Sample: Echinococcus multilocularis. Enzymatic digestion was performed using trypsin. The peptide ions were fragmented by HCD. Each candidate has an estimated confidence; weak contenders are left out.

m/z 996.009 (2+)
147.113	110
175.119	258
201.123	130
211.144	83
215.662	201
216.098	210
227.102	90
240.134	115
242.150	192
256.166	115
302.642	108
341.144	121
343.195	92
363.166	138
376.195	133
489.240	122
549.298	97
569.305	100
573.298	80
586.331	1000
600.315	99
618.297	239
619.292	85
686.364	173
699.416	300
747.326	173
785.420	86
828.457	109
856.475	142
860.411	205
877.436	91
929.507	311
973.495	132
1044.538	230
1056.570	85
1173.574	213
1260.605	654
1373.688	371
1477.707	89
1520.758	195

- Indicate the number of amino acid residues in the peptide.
  Residue count: 18.

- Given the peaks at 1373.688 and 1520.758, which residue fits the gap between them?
  Difference 147.070, in line with phenylalanine (F) (residue mass 147.068).

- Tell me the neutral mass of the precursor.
  Applying (m/z − 1.00728) × 2 yields 1990.003 Da.

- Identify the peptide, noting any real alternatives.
  - AAISQFLSEDTELPLSNR, probability 0.99

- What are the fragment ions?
  175.119 y(1), 201.123 internal IS, 211.144 internal LP, 216.098 internal SQ, 256.166 b(3), 343.195 b(4), 363.166 internal SQF, 376.195 y(3), 569.305 y(5)-NH3, 586.331 y(5), 600.315 b(6)-H2O, 699.416 y(6), 828.457 y(7), 929.507 y(8), 1044.538 y(9), 1173.574 y(10), 1260.605 y(11), 1373.688 y(12), 1520.758 y(13)

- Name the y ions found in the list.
  y1, y3, y5, y6, y7, y8, y9, y10, y11, y12 and y13.